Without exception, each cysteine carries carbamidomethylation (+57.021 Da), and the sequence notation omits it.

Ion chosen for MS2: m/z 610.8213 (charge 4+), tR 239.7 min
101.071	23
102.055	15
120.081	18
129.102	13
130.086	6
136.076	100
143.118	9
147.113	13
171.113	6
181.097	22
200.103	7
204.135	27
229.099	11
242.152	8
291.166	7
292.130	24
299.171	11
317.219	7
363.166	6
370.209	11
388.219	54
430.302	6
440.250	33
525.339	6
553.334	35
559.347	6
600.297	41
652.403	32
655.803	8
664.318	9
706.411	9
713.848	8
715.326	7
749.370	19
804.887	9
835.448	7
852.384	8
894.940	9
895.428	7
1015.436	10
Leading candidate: PTLQLVYQAVQALYHDPDPSGK, secure, 99%
Theoretical neutral mass: 2439.2434 Da; Precursor error: +5.2 ppm; Matched intensity: 83%; Cleavages seen: 13 of 21; Protein: Transportin-3 (TNPO3, Q9Y5L0); Protein positions: 6-27; Precursor neutral mass: 2439.256 Da
Marked peaks: 147.113 -> y1 | 204.135 -> y2 | 291.166 -> y3 | 388.219 -> y4 | 600.297 -> y6 | 715.326 -> y7 | 852.384 -> y8 | 664.318 -> y12++ | 713.848 -> y13++ | 749.370 -> y14++ | 440.250 -> b4 | 553.334 -> b5 | 652.403 -> b6 | 129.102 -> y1-H2O | 130.086 -> y1-NH3 | 370.209 -> y4-H2O | 655.803 -> y12-NH3++ | 804.887 -> y15-NH3++ | 181.097 -> b2-H2O | 171.113 -> a2 | 525.339 -> a5 | 200.103 -> internal-QA | 242.152 -> internal-LQ | 292.130 -> internal-YQ | 299.171 -> internal-QAV | 363.166 -> internal-YQA | 101.071 -> Q immonium | 136.076 -> Y immonium

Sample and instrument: In terms of species, the sample is from Homo sapiens. Sample details: material: cell line; strain: TOV112DR. The proteins had been digested by trypsin. Dissociation method: HCD.